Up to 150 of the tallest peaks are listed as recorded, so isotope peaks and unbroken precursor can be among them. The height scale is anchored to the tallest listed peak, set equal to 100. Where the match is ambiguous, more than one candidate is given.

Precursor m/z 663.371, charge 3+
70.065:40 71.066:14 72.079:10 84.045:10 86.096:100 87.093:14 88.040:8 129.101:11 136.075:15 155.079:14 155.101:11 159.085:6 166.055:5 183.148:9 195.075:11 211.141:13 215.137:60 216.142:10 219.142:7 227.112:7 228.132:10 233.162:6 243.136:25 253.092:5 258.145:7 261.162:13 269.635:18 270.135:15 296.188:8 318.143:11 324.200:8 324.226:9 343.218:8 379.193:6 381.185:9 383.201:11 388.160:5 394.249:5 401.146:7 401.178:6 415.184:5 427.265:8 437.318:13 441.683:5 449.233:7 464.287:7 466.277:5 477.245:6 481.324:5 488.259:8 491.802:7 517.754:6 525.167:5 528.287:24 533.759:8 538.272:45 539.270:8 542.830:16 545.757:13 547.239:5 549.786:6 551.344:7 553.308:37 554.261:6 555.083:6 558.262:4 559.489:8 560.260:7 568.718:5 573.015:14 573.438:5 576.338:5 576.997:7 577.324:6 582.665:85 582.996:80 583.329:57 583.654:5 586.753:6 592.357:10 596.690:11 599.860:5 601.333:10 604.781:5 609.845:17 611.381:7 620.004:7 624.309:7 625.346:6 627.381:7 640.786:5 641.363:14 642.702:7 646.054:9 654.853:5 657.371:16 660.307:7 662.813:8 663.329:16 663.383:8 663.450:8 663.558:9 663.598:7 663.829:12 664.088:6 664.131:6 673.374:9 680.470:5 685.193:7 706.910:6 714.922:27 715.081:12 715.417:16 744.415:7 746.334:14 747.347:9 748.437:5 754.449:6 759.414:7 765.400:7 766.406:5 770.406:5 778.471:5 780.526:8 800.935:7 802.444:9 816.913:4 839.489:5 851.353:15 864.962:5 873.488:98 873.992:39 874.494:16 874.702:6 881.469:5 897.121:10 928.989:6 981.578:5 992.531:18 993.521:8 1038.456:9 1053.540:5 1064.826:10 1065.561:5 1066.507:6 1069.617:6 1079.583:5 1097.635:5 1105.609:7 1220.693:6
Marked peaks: y4 at 538.272 | y4^2 at 269.635 | y6 at 765.400 | y6^2 at 383.201 | y9 at 992.531 | y10 at 1105.609 | y10^2 at 553.308 | y11^2 at 609.845 | y13^2 at 714.922 | y16^2 at 873.488 | b2 at 243.136 | b5 at 560.260 | b7 at 770.406 | y9-NH3^2 at 488.259 | y11-NH3^2 at 601.333 | y16-NH3^2 at 864.962 | y17-H2O^2 at 928.989 | b4-H2O at 379.193 | a2 at 215.137 | prec-H2O^3 at 657.371 | IN internal at 228.132 | PGY internal at 318.143 | PLI internal at 324.226 | IPHE internal at 477.245 | PGYPLI internal at 641.363 | immonium P at 70.065 | immonium E-H2O at 84.045 | immonium L/I at 86.096 | immonium Y at 136.075 | a2 13C at 216.142 | y4 13C at 539.270 | y6 13C at 766.406 | y16^2 13C at 873.992 | y16^2 13C2 at 874.494
Peptide matches:
#1 LEPGYPLIIGGINIPHER (0.90)
Cleavages seen: 7 of 17; Residues the ladder does not order: L1-E2, P3-Y5, P6-L7, G10-I12, N13-I14, P15-R18

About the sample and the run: The sample was taken from Morus alba. The sample: material: suspension culture cells; extract: total protein, phenol extraction, tryptic digest; time: 48 h. The protease used was trypsin. Note that the data were acquired on 6550 iFunnel Q-TOF LC/MS with CID fragmentation.